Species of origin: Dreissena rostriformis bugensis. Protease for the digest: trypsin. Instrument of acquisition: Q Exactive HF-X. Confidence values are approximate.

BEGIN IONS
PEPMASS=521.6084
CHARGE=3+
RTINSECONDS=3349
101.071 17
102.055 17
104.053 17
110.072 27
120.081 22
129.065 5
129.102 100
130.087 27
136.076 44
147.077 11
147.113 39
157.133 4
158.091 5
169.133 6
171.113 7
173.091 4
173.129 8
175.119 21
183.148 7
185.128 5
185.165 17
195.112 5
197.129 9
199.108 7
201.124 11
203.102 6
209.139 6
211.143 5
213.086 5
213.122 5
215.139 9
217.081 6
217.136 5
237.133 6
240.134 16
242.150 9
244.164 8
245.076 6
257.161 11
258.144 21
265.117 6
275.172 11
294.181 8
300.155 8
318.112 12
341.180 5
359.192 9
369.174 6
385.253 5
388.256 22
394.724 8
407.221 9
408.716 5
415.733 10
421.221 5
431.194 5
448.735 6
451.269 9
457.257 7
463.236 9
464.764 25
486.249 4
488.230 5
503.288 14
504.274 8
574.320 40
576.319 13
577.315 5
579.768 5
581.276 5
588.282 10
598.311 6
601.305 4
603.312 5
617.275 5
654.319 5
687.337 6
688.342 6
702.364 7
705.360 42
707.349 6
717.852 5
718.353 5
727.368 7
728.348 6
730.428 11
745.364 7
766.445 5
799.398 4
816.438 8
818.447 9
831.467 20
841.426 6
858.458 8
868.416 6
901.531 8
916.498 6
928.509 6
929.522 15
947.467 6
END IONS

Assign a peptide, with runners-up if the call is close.
KTEKEELMADLQK
ID confidence: 99%

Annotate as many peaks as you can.
129.10 y1-H2O; 705.36 y6; 574.32 y5; 147.11 y1; 130.09 y1-NH3; 388.26 y3; 258.14 y2-NH3; 101.07 Imm-Q; 104.05 Imm-M; 102.06 Imm-E; 503.29 y4; 318.11 internal-MAD; 275.17 y2; 257.16 y2-H2O; 588.28 b10²⁺; 818.45 y7; 359.19 b3; 300.16 b5-NH3²⁺; 858.46 b7; 727.37 b6-H2O; 728.35 b6-NH3; 841.43 b7-NH3; 213.12 b2-NH3; 431.19 internal-LMAD; 579.77 b10-NH3²⁺; 421.22 b7-NH3²⁺; 341.18 b3-H2O